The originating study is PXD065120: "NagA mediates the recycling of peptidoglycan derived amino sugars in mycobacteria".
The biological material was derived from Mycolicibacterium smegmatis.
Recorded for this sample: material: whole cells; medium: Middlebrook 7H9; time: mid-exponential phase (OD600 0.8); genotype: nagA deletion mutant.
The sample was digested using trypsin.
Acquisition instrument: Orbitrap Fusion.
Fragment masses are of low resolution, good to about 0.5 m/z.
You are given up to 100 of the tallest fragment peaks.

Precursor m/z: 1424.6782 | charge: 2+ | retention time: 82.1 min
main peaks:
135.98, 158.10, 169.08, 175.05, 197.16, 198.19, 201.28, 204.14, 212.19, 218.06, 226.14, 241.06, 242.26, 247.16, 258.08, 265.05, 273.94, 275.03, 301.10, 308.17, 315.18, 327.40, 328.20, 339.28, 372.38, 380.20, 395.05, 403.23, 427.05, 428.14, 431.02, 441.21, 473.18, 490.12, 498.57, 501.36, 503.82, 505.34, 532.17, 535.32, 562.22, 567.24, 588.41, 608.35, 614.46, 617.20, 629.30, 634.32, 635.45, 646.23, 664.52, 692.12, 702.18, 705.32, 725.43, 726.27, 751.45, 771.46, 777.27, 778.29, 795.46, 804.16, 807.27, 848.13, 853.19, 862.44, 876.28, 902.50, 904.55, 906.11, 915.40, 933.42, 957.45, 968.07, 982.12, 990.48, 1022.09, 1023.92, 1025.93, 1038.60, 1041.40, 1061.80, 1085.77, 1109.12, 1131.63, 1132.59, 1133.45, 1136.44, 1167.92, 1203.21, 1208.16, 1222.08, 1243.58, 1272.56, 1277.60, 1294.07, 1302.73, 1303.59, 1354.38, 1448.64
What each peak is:
175.05  y1+ +R
490.12  y4+ +VSE
634.32  y6+ +GS
705.32  y7+ +A
933.42  y9+ +EV
990.48  y10+ +G
751.45  y15++
795.46  b7+
158.10  y1-NH3+
646.23  b6-H2O+
777.27  b7-H2O+
265.05  a2+
135.98  immonium Y
635.45  y6+ M+1
Hits:
* EYGVSQMPVVGAEPPVM[Oxidation]AGEVAGSVSER (very likely)
Backbone bonds with an ion: 8 of 27
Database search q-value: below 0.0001
From protein: Cystathionine beta-synthase (MSMEG_5270, A0R2X8)
Position in protein: 361-388
Species: Mycolicibacterium smegmatis
Observed mass: 2847.342 Da